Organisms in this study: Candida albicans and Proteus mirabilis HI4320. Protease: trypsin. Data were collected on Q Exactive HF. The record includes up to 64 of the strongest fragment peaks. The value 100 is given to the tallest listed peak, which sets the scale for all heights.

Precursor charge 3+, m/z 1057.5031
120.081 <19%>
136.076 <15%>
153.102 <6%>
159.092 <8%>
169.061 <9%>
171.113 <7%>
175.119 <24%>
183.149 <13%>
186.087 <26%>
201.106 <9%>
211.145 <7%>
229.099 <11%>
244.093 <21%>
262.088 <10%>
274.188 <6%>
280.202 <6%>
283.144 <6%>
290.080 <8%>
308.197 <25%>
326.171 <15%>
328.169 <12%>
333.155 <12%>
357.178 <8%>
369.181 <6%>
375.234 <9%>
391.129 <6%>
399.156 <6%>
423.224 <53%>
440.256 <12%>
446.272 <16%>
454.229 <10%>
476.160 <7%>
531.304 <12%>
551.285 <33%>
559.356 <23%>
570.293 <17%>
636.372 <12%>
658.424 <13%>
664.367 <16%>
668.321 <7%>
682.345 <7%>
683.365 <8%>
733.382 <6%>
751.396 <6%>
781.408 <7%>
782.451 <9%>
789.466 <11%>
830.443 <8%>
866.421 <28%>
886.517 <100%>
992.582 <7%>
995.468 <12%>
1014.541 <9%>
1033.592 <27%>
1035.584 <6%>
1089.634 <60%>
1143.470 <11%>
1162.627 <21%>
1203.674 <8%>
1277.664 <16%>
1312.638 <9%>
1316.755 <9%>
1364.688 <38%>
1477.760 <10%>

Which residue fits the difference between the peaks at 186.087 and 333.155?
The spacing comes out at 147.068. That corresponds to phenylalanine (F), residue mass 147.068.

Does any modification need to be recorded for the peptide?
Modified: yes (carbamidomethylation on C6).

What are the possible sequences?
GQFYTC[+57.0215]EWAPPIDQLSDEFPMVLATVR, almost certain

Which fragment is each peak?
120.081 imm F; 136.076 imm Y; 159.092 imm W; 169.061 b2-NH3; 175.119 y1; 183.149 int PI-CO; 186.087 b2; 201.106 int PM-CO; 211.145 int PI; 229.099 int PM; 244.093 int DQ; 262.088 int TC[+57.0215]; 274.188 y2; 290.080 int C[+57.0215]E; 308.197 int PPI; 326.171 int PID; 328.169 int PMV; 333.155 b3; 357.178 int IDQ; 375.234 y3; 391.129 int TC[+57.0215]E; 423.224 int PPID; 446.272 y4; 454.229 int PIDQ; 476.160 int C[+57.0215]EW; 551.285 int PPIDQ; 559.356 y5; 658.424 y6; 664.367 int PPIDQL; 789.466 y7; 886.517 y8; 1033.592 y9; 1143.470 b9; 1162.627 y10; 1277.664 y11; 1364.688 y12; 1477.760 y13
Probable second peptide in the scan: LGIEEGTVLNPPIFDLFLK (2+), giving 171.113 b2; 992.582 y8; 1089.634 y9; 1203.674 y10; 1316.755 y11